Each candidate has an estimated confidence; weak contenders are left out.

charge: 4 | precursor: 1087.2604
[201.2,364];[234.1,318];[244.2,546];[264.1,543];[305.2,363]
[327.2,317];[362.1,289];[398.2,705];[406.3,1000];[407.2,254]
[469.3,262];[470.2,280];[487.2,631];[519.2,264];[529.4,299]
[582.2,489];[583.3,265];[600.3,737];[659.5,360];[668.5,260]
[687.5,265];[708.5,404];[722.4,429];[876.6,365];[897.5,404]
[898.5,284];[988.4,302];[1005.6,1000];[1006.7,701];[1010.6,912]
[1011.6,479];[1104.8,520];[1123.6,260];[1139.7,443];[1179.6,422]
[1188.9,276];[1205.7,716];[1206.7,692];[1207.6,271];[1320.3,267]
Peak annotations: no ion series assigned
Candidates, best first: unknown
Precursor neutral mass: 4345.012 Da

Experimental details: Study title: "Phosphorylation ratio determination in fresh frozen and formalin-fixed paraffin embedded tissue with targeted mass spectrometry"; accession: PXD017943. The sample derives from Homo sapiens. Sample details: material: fresh frozen brain tissue; clinical group: normal brain. Note that the instrument was Orbitrap Fusion Lumos. Fragment m/z values are accurate only to about 0.5.